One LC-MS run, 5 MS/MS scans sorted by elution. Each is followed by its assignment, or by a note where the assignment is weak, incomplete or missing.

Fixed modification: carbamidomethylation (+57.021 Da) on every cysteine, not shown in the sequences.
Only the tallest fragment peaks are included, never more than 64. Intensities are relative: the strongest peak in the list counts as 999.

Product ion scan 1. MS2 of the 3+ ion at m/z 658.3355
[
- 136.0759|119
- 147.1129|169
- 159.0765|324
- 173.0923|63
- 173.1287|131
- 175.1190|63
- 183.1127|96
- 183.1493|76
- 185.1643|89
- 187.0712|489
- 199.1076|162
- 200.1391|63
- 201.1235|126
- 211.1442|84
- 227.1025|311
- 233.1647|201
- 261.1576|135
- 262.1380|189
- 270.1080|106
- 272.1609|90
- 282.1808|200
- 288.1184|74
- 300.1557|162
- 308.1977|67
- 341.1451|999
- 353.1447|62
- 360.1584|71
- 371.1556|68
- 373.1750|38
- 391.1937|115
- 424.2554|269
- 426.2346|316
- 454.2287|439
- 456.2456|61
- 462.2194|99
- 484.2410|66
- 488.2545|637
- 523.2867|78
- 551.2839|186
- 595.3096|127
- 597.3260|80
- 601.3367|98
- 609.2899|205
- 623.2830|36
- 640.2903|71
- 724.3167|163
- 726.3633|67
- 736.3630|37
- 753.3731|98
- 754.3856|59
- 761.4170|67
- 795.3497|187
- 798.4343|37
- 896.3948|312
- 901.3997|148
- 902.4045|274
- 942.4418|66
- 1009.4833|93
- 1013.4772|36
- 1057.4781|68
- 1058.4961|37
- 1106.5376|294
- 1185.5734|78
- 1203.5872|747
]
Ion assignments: 147.11 (y1), 187.07 (b2), 300.16 (b3), 159.08 (a2), 272.16 (a3)
ID: (ac)-GSLERANPPITHLGDEPK
ID confidence: uncertain

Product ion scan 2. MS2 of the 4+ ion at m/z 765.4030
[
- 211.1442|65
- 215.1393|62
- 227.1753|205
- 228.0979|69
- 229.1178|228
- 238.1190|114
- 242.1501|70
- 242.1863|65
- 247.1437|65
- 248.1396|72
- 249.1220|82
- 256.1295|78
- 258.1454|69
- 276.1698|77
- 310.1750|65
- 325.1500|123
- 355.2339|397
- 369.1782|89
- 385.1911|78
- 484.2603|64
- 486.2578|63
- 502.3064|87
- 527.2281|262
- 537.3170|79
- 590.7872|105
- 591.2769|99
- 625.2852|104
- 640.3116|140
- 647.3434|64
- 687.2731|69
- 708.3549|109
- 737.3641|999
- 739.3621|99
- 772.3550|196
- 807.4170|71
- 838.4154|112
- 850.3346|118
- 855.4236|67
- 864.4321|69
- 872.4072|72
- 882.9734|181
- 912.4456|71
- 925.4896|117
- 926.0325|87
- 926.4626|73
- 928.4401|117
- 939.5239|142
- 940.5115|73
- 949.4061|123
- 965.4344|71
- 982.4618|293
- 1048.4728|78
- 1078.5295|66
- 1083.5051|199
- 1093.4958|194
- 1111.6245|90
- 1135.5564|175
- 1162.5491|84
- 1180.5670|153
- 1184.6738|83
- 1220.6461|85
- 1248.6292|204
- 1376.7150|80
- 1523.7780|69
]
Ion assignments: 310.18 (y2), 527.23 (y4), 640.31 (y5), 737.36 (y6), 838.42 (y7), 982.46 (y9), 1083.51 (y10), 1180.57 (y11), 590.79 (y11^2), 227.18 (b2), 355.23 (b3), 502.31 (b4), 882.97 (b15^2), 939.52 (b16^2), 965.43 (y9-NH3), 1162.55 (y11-H2O), 211.14 (internal LP), 215.14 (internal TL), 238.12 (internal PTG-H2O), 242.15 (internal IQ), 249.12 (internal FT), 256.13 (internal PTG), 276.17 (internal FK)
ID: IIQFKPGQDRYFTLGLPTGSTPLGCYK with an M+1 precursor
ID confidence: probable
Modified residues: only the fixed ones
Chemical formula: C141H217N35O39S
Monoisotopic mass: 3056.5794 Da
Intensity explained: 50%
Source protein: Glucosamine-6-phosphate deaminase 2 (GNPDA2, Q8TDQ7)

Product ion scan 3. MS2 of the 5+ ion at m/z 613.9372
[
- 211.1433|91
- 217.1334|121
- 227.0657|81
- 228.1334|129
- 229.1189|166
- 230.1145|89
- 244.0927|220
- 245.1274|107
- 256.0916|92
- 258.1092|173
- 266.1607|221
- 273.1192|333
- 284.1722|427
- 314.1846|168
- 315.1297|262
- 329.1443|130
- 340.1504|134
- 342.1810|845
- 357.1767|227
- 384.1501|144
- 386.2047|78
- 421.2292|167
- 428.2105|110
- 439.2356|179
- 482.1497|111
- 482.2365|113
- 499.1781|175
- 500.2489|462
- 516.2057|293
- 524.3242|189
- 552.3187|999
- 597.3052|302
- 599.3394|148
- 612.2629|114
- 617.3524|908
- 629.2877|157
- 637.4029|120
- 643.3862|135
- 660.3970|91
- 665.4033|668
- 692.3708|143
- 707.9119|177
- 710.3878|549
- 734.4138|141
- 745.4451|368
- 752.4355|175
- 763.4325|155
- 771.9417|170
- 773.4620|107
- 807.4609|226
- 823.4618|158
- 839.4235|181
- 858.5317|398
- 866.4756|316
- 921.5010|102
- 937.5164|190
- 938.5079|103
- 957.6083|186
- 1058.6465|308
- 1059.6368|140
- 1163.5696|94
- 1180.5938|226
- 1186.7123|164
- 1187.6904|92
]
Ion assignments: 284.17 (y2), 421.23 (y3), 617.35 (y5), 745.45 (y6), 858.53 (y7), 957.61 (y8), 1058.65 (y9), 1186.71 (y10), 643.39 (y11^2), 707.91 (y12^2), 771.94 (y13^2), 807.46 (y14^2), 921.50 (y16^2), 500.25 (b5), 597.31 (b6), 710.39 (b7), 823.46 (b8), 266.16 (y2-H2O), 763.43 (y13-NH3^2), 482.24 (b5-H2O), 692.37 (b7-H2O), 228.13 (a3), 273.12 (internal SNA), 315.13 (internal AQD), 329.14 (internal AQE), 342.18 (internal PPF), 357.18 (internal QDL), 386.20 (internal ISNA), 439.24 (internal PPFP), 552.32 (internal PPFPL), 665.40 (internal PPFPLI)
ID: ASPPFPLISNAQDLAQEVQTVLKPVHHK with an M+1 precursor
ID confidence: favoured
Alternatives: ASPPFPLISN(deam)AQDLAQEVQTVLKPVHHK, outside chance; ASPPFPLISNAQ(deam)DLAQEVQTVLKPVHHK, outside chance
Source protein: Protein PALS1 (PALS1, Q8N3R9)

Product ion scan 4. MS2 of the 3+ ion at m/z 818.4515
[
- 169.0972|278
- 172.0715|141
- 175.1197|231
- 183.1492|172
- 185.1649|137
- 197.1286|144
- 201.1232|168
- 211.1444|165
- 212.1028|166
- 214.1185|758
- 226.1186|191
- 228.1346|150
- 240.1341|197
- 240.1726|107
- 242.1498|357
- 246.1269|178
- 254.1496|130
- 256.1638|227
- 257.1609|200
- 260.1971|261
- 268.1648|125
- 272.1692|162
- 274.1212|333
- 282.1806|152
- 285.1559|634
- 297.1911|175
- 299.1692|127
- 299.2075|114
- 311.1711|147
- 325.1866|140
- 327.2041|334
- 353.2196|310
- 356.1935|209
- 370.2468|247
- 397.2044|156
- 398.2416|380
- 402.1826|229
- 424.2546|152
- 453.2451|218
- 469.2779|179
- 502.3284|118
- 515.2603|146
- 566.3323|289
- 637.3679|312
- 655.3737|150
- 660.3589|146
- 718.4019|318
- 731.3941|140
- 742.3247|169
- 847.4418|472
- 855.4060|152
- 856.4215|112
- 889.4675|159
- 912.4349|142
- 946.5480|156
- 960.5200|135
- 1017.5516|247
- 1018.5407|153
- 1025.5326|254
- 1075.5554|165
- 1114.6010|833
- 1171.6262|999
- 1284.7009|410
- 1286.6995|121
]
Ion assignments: 260.20 (y2), 502.33 (y4), 718.40 (y6), 847.44 (y7), 960.52 (y8), 1017.55 (y9), 1114.60 (y10), 1171.63 (y11), 1284.70 (y12), 214.12 (b3), 285.16 (b4), 398.24 (b5), 469.28 (b6), 655.37 (b8), 637.37 (b8-H2O), 257.16 (a4), 370.25 (a5), 212.10 (internal GPG), 242.15 (internal IQ), 246.13 (internal LC-CO), 256.16 (internal AAL), 268.16 (internal LGP), 274.12 (internal LC), 299.17 (internal QLG), 325.19 (internal LGPG), 327.20 (internal AAAL), 402.18 (internal CIQ)
ID: AAAALASVLCIQLGPGIESEEILK
ID confidence: secure
Modified residues: only the fixed ones
Chemical formula: C108H185N27O35S
Monoisotopic mass: 2452.3247 Da
Intensity explained: 58%
Source protein: Interferon-related developmental regulator 1 (IFRD1, O00458)

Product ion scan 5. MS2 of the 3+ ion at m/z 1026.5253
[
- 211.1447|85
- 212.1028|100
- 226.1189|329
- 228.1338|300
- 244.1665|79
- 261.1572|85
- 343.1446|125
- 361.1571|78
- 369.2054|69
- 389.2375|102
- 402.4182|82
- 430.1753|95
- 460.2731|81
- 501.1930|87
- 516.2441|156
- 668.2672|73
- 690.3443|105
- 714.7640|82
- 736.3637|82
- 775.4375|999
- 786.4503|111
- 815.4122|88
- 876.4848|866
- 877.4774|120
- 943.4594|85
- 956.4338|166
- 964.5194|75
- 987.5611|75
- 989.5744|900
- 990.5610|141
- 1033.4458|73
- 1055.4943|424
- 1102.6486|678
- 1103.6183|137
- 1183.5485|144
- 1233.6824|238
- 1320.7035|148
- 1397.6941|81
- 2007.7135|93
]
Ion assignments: 389.24 (y3), 460.27 (y4), 775.44 (y7), 876.48 (y8), 989.57 (y9), 1102.65 (y10), 1233.68 (y11), 1320.70 (y12), 228.13 (b2), 956.43 (b9), 1055.49 (b10), 1183.55 (b11), 1397.69 (b13), 516.24 (internal PAFAE)
ID: VQN(deam)GAEQDLVQTLSCLSMIITPAFAELK
ID confidence: favoured
Alternatives: VQNGAEQ(deam)DLVQTLSCLSMIITPAFAELK, outside chance
These differ only in where the modification sits.
Source protein: Serine/threonine-protein kinase 26 (STK26, Q9P289)

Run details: Species: Homo sapiens. Experimental condition: material: cell line; strain: COV318. Protease: trypsin. Frag. method: HCD.